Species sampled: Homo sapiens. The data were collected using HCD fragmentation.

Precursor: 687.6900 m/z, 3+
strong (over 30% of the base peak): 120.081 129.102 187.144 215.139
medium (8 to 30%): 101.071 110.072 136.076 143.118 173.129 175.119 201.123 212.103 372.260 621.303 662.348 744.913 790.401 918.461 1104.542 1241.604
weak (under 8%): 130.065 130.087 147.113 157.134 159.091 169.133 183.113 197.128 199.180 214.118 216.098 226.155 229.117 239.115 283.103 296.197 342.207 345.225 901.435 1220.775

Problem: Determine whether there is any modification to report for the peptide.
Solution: None.

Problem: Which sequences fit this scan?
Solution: TLLDIYTHWQQTSELGR 0.90

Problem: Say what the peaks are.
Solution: 175.12 (y1 +R) | 345.23 (y3 +LG) | 662.35 (y6 +TSE) | 790.40 (y7 +Q) | 918.46 (y8 +Q) | 1104.54 (y9 +W) | 1241.60 (y10 +H) | 621.30 (y10^2+) | 215.14 (b2 +TL) | 901.44 (y8-17) | 197.13 (b2-18) | 187.14 (a2) | 201.12 (internal LD-28) | 229.12 (internal LD) | 239.12 (internal TH) | 101.07 (imm Q) | 110.07 (imm H) | 136.08 (imm Y) | 159.09 (imm W)

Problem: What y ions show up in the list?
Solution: y1, y3, y6, y7, y8, y9 and y10.

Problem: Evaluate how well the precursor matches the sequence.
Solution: Compared with the calculated m/z (687.6848), the error amounts to +7.5 ppm.

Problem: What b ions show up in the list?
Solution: b2.